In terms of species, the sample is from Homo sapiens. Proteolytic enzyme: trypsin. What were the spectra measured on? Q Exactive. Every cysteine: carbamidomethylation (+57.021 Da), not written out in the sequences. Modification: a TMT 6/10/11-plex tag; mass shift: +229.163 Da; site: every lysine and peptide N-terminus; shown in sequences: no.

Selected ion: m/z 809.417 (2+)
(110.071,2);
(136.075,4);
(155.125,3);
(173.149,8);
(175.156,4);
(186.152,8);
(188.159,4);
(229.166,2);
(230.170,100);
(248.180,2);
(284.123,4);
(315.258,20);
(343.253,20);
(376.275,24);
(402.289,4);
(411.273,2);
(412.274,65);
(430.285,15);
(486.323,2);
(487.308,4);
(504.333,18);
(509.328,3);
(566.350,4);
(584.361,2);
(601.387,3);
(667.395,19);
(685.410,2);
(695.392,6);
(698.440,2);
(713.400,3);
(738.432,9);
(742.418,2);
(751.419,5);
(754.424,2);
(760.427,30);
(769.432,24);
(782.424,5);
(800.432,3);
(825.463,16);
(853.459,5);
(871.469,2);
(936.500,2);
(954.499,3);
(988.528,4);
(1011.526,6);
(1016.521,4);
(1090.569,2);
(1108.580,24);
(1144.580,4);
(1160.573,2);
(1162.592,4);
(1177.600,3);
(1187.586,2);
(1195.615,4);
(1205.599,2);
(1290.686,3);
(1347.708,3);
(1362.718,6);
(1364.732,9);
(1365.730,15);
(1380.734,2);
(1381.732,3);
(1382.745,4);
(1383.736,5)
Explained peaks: {"376.275": "y1", "504.333": "y2", "667.395": "y3", "738.432": "y4", "825.463": "y5", "954.499": "y6", "1011.526": "y7", "1108.580": "y8", "343.253": "b1", "486.323": "y2-H2O", "487.308": "y2-NH3", "936.500": "y6-H2O", "1090.569": "y8-H2O", "1177.600": "y9-H3PO4", "412.274": "b2-H3PO4", "509.328": "b3-H3PO4", "566.350": "b4-H3PO4", "695.392": "b5-H3PO4", "782.424": "b6-H3PO4", "853.459": "b7-H3PO4", "1016.521": "b8-H3PO4", "1144.580": "b9-H3PO4", "315.258": "a1", "760.427": "parent-H3PO4^2", "284.123": "internal PGE", "136.075": "imm Y", "230.170": "cleaved tag"}
Peptide candidates: {"LS[Phospho]PGESAYQK": 0.99}
Monoisotopic mass: 1616.8217 Da
Bonds covered: 9 of 9
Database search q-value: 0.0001
Protein: Phostensin (PPP1R18, Q6NYC8)
Position in protein: 223-232
Residues whose order the peaks leave open: none